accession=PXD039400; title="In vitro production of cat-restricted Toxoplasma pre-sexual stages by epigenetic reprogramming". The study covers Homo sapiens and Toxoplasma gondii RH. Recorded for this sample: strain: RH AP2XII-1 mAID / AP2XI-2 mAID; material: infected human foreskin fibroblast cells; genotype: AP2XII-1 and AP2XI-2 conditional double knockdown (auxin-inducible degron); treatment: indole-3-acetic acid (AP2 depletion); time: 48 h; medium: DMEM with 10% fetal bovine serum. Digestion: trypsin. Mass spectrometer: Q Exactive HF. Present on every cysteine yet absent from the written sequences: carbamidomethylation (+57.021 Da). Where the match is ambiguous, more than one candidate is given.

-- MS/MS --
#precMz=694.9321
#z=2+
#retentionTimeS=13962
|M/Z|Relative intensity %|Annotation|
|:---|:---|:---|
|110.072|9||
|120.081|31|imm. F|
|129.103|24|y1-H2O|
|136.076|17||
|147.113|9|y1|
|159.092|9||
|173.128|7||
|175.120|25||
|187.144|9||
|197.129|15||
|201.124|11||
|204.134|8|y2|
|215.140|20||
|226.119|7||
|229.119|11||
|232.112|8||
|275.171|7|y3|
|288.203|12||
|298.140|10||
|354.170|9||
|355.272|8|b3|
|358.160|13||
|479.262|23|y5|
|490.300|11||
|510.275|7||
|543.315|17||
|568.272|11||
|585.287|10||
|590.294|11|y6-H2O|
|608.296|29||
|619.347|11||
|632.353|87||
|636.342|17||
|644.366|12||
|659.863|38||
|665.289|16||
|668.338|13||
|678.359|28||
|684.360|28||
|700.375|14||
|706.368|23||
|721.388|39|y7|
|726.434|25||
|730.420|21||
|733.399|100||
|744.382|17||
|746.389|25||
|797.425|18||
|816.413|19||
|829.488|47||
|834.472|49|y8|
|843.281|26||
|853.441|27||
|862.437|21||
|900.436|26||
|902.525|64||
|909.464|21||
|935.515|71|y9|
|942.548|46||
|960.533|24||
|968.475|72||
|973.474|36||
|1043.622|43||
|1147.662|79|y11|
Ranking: {"KLLVTLIEGFAGK": 0.99}
Molecular formula: C66H113N15O17
Explained intensity: 22%
Organism: Toxoplasma gondii
Measured neutral mass: 1387.850 Da
Residues the ladder does not order: K1-L2, I7-E8, G9-F10